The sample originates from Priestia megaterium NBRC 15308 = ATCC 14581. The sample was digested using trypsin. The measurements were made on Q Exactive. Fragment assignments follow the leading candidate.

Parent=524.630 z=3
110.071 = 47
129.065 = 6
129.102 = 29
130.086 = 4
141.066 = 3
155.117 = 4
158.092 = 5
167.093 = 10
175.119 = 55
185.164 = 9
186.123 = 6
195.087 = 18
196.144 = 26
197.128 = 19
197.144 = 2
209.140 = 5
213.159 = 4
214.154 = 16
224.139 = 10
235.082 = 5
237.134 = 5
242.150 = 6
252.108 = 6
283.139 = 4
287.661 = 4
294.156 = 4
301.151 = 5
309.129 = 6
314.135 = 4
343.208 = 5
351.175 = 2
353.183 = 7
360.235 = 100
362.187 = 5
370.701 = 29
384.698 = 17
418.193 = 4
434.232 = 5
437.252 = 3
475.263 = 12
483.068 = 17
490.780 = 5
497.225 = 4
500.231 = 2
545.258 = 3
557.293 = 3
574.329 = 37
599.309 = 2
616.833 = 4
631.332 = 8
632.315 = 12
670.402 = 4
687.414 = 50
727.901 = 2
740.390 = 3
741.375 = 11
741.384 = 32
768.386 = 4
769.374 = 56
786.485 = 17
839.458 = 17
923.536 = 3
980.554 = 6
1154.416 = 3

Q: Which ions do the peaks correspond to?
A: 175.12 y1; 360.24 y3; 475.26 y4; 574.33 y5; 687.41 y6; 786.49 y7; 923.54 y8; 980.55 y9; 490.78 y9^2+; 242.15 b2; 158.09 y1-NH3; 343.21 y3-NH3; 557.29 y5-NH3; 224.14 b2-H2O; 437.25 b4-H2O; 287.66 b5-H2O^2+; 631.33 b6-H2O; 632.32 b6-NH3; 768.39 b7-H2O; 769.37 b7-NH3; 384.70 b7-H2O^2+; 434.23 b8-H2O^2+; 214.15 a2; 167.09 HG-CO internal; 185.16 LV-CO internal; 186.12 GK internal; 195.09 HG internal; 209.14 HV-CO internal; 213.16 LV internal; 237.13 HV internal; 252.11 NH internal; 294.16 GHV internal; 301.15 DGK internal; 309.13 NHG internal; 351.18 VNH internal; 110.07 immonium H

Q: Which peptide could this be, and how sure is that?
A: {"QLVNHGHVLVDGKR": "99%"}

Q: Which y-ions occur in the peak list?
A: y1, y3, y4, y5, y6, y7, y8 and y9.

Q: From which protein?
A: Small ribosomal subunit protein uS4 (rpsD, A0A0B6A8F5), residues 112 to 125.